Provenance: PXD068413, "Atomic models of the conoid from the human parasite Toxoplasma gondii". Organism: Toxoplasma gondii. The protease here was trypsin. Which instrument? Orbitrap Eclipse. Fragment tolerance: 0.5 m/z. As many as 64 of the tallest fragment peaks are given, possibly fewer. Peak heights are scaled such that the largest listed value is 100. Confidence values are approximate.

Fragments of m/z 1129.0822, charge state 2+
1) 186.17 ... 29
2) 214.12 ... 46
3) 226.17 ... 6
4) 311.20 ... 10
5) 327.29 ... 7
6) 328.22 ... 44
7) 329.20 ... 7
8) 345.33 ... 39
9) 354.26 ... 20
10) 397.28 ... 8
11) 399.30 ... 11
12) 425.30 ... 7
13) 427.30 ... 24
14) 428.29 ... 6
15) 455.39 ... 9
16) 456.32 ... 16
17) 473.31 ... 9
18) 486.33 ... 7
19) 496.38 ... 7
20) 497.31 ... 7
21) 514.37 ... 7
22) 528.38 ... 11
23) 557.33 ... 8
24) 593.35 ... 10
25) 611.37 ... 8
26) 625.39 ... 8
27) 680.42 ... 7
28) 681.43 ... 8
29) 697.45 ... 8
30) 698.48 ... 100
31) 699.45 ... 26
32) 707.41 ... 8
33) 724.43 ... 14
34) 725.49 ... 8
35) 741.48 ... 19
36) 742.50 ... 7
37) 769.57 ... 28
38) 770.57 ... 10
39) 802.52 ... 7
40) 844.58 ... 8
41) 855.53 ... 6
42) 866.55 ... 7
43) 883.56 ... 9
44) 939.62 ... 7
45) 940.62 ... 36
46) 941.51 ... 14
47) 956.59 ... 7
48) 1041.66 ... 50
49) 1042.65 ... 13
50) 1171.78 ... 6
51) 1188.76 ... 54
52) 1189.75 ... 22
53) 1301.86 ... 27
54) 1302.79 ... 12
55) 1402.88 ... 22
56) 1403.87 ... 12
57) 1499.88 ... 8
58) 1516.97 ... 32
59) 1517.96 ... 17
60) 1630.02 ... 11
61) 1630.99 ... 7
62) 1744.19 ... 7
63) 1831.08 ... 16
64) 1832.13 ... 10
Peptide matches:
1) NVNVSNLNTLFTGNAPQQPTK [99%]
Modifications: none | Matched intensity: 89% | Cleavages seen: 16 of 20 | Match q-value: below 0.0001
Peak annotations:
1) 186.17 ... 29 a2
2) 214.12 ... 46 b2
3) 226.17 ... 6 ?
4) 311.20 ... 10 b3-NH3
5) 327.29 ... 7 y3-H2O
6) 328.22 ... 44 b3
7) 329.20 ... 7 ?
8) 345.33 ... 39 y3
9) 354.26 ... 20 ?
10) 397.28 ... 8 ?
11) 399.30 ... 11 a4
12) 425.30 ... 7 ?
13) 427.30 ... 24 b4
14) 428.29 ... 6 b4 13C
15) 455.39 ... 9 y4-H2O
16) 456.32 ... 16 y4-NH3
17) 473.31 ... 9 y4
18) 486.33 ... 7 a5
19) 496.38 ... 7 b5-H2O
20) 497.31 ... 7 b5-NH3
21) 514.37 ... 7 b5
22) 528.38 ... 11 ?
23) 557.33 ... 8 ?
24) 593.35 ... 10 ?
25) 611.37 ... 8 b6-NH3
26) 625.39 ... 8 ?
27) 680.42 ... 7 y6-H2O
28) 681.43 ... 8 y6-NH3
29) 697.45 ... 8 ?
30) 698.48 ... 100 y6
31) 699.45 ... 26 y6 13C
32) 707.41 ... 8 ?
33) 724.43 ... 14 b7-NH3
34) 725.49 ... 8 b7-NH3 13C
35) 741.48 ... 19 b7
36) 742.50 ... 7 b7 13C
37) 769.57 ... 28 y7
38) 770.57 ... 10 y7 13C
39) 802.52 ... 7 ?
40) 844.58 ... 8 ?
41) 855.53 ... 6 b8
42) 866.55 ... 7 y8-NH3
43) 883.56 ... 9 y8
44) 939.62 ... 7 b9-NH3
45) 940.62 ... 36 y9
46) 941.51 ... 14 y9 13C
47) 956.59 ... 7 b9
48) 1041.66 ... 50 y10
49) 1042.65 ... 13 y10 13C
50) 1171.78 ... 6 y11-NH3
51) 1188.76 ... 54 y11
52) 1189.75 ... 22 y11 13C
53) 1301.86 ... 27 y12
54) 1302.79 ... 12 y12 13C
55) 1402.88 ... 22 y13
56) 1403.87 ... 12 y13 13C
57) 1499.88 ... 8 y14-NH3
58) 1516.97 ... 32 y14
59) 1517.96 ... 17 y14 13C
60) 1630.02 ... 11 y15
61) 1630.99 ... 7 y15 13C
62) 1744.19 ... 7 y16
63) 1831.08 ... 16 y17
64) 1832.13 ... 10 y17 13C